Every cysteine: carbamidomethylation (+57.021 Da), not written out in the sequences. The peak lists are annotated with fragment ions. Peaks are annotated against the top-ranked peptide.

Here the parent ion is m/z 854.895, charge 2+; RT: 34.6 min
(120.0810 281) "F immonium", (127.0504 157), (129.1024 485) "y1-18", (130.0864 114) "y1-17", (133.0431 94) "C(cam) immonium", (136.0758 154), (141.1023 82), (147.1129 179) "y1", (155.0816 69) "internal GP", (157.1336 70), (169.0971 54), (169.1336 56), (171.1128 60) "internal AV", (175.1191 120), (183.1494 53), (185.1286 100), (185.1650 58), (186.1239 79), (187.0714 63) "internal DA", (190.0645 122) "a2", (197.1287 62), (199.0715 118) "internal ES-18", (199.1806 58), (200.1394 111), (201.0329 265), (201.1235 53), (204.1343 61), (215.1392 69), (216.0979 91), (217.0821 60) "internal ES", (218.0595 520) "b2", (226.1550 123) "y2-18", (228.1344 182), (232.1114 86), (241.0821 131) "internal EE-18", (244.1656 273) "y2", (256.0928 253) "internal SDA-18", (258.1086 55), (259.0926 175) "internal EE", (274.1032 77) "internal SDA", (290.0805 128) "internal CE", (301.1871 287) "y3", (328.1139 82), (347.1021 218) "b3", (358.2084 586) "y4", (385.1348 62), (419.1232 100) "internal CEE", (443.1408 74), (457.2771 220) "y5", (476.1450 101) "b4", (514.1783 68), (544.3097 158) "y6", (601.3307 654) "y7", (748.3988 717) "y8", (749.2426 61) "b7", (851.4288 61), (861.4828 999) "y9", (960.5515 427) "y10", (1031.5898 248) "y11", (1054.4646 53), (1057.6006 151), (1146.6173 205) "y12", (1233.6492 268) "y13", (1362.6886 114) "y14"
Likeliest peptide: GCEESDAVLFGSVGGPK
Estimated confidence: 99%
Calculated mass: 1707.7774 Da
Intensity explained: 77%
Protein: 3-isopropylmalate dehydrogenase (leuB, B6ELJ9)
Location: 65-81

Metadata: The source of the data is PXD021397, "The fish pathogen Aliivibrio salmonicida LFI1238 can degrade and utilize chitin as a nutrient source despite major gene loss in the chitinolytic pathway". Origin (species): Aliivibrio salmonicida LFI1238. Sample details: strain: LFI1238; medium: minimal medium with 1% beta-chitin as sole carbon source; time: mid-exponential phase. Proteins were subjected to digestion with trypsin. Setup: Q Exactive, HCD.